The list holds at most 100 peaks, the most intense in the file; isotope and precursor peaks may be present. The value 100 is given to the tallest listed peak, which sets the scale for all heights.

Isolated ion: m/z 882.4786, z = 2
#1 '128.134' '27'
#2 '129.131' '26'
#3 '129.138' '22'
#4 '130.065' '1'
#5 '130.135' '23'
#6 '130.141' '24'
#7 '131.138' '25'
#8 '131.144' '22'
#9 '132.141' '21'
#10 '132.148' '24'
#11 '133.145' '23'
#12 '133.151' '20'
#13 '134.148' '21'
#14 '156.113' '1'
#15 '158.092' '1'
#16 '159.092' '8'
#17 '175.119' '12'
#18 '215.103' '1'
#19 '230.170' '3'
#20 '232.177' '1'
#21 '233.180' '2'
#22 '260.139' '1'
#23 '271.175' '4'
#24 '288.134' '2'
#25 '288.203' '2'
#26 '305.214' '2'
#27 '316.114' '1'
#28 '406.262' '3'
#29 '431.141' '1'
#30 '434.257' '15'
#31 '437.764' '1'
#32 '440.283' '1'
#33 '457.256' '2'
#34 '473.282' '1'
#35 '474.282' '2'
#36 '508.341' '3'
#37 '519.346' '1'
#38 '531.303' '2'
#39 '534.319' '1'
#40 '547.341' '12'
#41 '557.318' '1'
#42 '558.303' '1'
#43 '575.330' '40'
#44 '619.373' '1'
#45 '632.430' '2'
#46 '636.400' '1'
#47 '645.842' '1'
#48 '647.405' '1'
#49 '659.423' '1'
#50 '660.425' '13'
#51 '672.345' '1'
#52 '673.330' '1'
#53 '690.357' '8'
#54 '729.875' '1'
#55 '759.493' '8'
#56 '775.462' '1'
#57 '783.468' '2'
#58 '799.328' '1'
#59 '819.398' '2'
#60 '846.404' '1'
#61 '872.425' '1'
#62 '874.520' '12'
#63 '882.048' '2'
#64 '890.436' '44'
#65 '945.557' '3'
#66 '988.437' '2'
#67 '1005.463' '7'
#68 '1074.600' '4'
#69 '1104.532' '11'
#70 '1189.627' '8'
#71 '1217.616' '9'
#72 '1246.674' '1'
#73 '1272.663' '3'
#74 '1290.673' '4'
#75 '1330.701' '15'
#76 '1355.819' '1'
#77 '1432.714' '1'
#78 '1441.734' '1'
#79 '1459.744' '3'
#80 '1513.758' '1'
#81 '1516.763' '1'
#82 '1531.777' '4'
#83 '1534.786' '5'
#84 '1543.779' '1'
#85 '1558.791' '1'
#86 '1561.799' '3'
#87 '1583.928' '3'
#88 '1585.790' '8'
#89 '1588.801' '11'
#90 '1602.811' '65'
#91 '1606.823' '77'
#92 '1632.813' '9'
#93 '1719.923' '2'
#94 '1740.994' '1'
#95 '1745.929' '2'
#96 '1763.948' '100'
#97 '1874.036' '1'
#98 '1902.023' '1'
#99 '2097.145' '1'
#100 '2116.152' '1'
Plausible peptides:
  (+304.21)-ELIVDAEDTWIR 99%
Elemental formula: C73[13C]7H127N17[15N]2O25
Calculated monoisotopic mass: 1762.9426 Da
Precursor error: +0.0 ppm
Explained intensity: 74%
Backbone bonds with an ion: 11 of 11
Source protein: Tenascin-R (Tnr, Q05546)
Protein positions: 1082-1093
Protein's organism: Rattus norvegicus
Neutral mass: 1762.943 Da
Order not fixed by the main ion series: none
Peak annotations:
175.119,y1
288.203,y2
474.282,y3
575.330,y4
690.357,y5
819.398,y6
890.436,y7
1005.463,y8
1104.532,y9
1217.616,y10
1330.701,y11
434.257,b1
547.341,b2
660.425,b3
759.493,b4
874.520,b5
945.557,b6
1074.600,b7
1189.627,b8
1290.673,b9
158.092,y1-NH3
271.175,y2-NH3
457.256,y3-NH3
557.318,y4-H2O
558.303,y4-NH3
672.345,y5-H2O
673.330,y5-NH3
872.425,y7-H2O
988.437,y8-NH3
1272.663,b9-H2O
406.262,a1
519.346,a2
632.430,a3
1763.948,precursor
215.103,int(VD)
260.139,int(TW-CO)
288.134,int(TW)
316.114,int(DAE)
431.141,int(DAED)
159.092,imm. W
305.214,intact tag
128.134,reporter ion
129.131,reporter ion
129.138,reporter ion
130.135,reporter ion
130.141,reporter ion
131.138,reporter ion
131.144,reporter ion
132.141,reporter ion
132.148,reporter ion
133.145,reporter ion
133.151,reporter ion
134.148,reporter ion

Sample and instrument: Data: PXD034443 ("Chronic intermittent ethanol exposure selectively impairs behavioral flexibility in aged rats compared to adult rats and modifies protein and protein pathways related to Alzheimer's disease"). The sample comes from Rattus norvegicus. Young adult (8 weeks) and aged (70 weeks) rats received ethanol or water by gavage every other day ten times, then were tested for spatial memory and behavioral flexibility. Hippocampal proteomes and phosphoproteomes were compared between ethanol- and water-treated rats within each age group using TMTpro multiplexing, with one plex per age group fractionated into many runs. Recorded for this sample: material: hippocampus; time: aged (70 weeks old at start); tmt mix: ethanol gavage and water gavage rats; fraction: 16. The protease used was trypsin. Mass spectrometer: Q Exactive HF.